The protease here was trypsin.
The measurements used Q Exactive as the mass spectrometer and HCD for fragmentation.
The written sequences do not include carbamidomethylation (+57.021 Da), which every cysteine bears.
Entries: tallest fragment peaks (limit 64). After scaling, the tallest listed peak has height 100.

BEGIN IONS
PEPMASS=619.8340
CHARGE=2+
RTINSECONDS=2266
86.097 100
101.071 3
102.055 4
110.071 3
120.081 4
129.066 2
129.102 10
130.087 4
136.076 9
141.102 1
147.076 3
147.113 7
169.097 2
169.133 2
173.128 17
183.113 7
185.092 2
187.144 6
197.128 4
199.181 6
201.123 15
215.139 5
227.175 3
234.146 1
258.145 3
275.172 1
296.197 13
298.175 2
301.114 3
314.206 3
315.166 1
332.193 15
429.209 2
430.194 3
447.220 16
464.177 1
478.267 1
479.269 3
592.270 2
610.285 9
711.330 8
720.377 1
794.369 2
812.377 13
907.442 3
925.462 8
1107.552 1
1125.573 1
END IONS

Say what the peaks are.
y1+ +K: 147.11
y2+ +Q: 275.17
y3+ +G: 332.19
y4+ +N(deam): 447.22
y5+ +Y: 610.29
y6+ +T: 711.33
y7+ +T: 812.38
y8+ +L: 925.46
y10+ +SI: 1125.57
b2+ +IS: 201.12
b3+ +I: 314.21
y1-H2O+: 129.10
y1-NH3+: 130.09
y2-NH3+: 258.15
y3-NH3+: 315.17
y4-H2O+: 429.21
y4-NH3+: 430.19
y7-H2O+: 794.37
b2-H2O+: 183.11
b3-H2O+: 296.20
a2+: 173.13
internal LT-CO: 187.14
internal LT-H2O: 197.13
internal IL-CO: 199.18
internal LT: 215.14
internal IL: 227.18
internal N(deam)GQ: 301.11
internal YN(deam)GQ: 464.18
immonium L/I: 86.10
immonium Q: 101.07
immonium Y: 136.08

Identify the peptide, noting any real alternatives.
ISILTTYN(deam)GQK
ID confidence: almost certain, 99%

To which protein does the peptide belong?
RNA helicase aquarius (AQR, O60306), residues 1224 to 1234.

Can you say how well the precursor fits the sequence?
The theoretical m/z is 619.8350, which gives an error of -1.6 ppm.